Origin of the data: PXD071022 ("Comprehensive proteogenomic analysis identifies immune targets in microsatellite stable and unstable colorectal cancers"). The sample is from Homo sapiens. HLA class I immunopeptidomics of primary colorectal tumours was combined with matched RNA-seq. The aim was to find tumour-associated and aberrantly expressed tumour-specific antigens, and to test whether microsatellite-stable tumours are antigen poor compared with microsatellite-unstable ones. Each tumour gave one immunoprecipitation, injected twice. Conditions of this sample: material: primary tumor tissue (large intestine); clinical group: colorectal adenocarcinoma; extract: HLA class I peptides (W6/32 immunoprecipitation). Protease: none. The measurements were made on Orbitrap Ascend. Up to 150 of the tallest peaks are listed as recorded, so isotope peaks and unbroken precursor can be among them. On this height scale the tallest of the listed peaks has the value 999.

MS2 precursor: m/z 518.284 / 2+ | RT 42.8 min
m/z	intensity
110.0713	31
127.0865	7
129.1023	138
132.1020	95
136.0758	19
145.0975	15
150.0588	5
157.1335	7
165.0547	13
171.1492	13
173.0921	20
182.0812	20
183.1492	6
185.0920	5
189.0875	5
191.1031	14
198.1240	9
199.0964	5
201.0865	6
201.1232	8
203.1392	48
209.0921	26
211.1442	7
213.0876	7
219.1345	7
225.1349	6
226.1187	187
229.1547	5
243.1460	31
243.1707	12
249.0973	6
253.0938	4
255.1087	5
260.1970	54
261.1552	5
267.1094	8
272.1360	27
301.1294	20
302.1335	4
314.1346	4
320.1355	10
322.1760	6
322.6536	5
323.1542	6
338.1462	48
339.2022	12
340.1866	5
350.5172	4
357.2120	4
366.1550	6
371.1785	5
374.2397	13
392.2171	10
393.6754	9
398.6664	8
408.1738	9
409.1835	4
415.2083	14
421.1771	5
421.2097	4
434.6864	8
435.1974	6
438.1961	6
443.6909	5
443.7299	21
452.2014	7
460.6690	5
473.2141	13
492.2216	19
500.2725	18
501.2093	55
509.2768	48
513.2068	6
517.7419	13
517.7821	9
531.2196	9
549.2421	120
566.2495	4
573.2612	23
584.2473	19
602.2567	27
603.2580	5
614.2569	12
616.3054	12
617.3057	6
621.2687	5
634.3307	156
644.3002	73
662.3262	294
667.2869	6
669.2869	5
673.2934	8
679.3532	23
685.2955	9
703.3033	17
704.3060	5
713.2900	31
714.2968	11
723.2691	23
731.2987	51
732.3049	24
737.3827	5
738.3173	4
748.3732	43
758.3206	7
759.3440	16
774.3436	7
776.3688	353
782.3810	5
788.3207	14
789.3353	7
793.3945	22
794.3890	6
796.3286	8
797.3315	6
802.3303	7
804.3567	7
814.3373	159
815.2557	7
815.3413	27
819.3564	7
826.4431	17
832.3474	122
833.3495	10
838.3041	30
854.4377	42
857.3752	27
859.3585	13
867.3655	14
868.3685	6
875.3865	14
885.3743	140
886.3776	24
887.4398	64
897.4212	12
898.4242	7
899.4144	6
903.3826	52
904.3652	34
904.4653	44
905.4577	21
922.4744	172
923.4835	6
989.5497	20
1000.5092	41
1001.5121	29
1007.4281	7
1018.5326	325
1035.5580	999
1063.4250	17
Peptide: RDYGGINKL (confidence 99%)
Mods: none | Calculated monoisotopic mass: 1034.5509 Da | Matched intensity: 45% | Backbone bonds with an ion: 7 of 8 | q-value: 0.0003 | From protein: Probable maltase-glucoamylase 2 (MGAM2, Q2M2H8) | Location: 340-348 | Taxon: Homo sapiens
Assignments: y1+ at 132.1020, y2+ at 260.1970, y3+ at 374.2397, b2+ at 272.1360, b3+ at 435.1974, b4+ at 492.2216, b5+ at 549.2421, b6+ at 662.3262, b7+ at 776.3688, b8+ at 904.4653, y2-NH3+ at 243.1707, y3-NH3+ at 357.2120, b2-NH3+ at 255.1087, b6-NH3++ at 323.1542, b7-NH3+ at 759.3440, b8-NH3+ at 887.4398, b8-H2O++ at 443.7299, a6+ at 634.3307, a7+ at 748.3732, precursor-H2O++ at 509.2768, precursor+ at 1035.5580, Y immonium at 136.0758
Likely interfering peptide: AEHYTETAL (2+, m/z 517.74): b2+ at 201.0865, y2+ at 203.1392, b3+ at 338.1462, b4+ at 501.2093, b5+ at 602.2567, b6+ at 731.2987, b7+ at 832.3474, b8+ at 903.3826